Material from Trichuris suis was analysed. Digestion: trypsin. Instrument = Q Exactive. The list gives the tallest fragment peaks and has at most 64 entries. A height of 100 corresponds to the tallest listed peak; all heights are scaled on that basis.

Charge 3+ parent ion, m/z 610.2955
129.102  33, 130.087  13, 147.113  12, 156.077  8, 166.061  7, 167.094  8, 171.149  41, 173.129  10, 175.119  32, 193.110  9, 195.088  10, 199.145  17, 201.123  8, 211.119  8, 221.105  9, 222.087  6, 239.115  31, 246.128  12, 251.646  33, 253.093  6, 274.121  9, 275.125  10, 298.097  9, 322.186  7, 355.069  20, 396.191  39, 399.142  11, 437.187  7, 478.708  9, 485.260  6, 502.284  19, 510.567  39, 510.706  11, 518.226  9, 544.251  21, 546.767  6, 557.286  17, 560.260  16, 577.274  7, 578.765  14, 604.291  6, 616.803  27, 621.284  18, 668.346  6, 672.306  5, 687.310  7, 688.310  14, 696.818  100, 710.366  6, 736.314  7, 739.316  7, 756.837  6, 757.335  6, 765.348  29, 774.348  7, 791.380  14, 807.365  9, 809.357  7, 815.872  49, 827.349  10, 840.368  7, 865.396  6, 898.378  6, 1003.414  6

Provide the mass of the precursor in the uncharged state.
A neutral mass of 1827.865 Da follows from (m/z − 1.00728) × 3.

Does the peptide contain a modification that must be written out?
Yes. On the peptide: carbamidomethylation on C5.

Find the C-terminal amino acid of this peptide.
R = arginine.

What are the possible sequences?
{"VVTHC(+57.02)IVNDSSDNGRR": "high"}

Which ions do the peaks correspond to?
171.149 a2 | 173.129 internal VT-CO | 175.119 y1 | 199.145 b2 | 201.123 internal VT | 211.119 internal TH-CO | 221.105 internal TH-H2O | 239.115 internal TH | 246.128 internal C(+57.02)I-CO | 251.646 y4++ | 274.121 internal C(+57.02)I | 298.097 internal HC(+57.02) | 396.191 y7++ | 399.142 internal THC(+57.02) | 485.260 y4-NH3 | 502.284 y4 | 510.567 y13+++ | 544.251 y14+++ | 560.260 y10++ | 577.274 y15+++ | 604.291 parent-H2O+++ | 616.803 y11++ | 688.310 y12-NH3++ | 696.818 y12++ | 710.366 b6 | 756.837 y13-NH3++ | 757.335 y13-NH3++ isotope | 765.348 y13++ | 774.348 y7-NH3 | 791.380 y7 | 807.365 y14-NH3++ | 815.872 y14++ | 1003.414 y9-NH3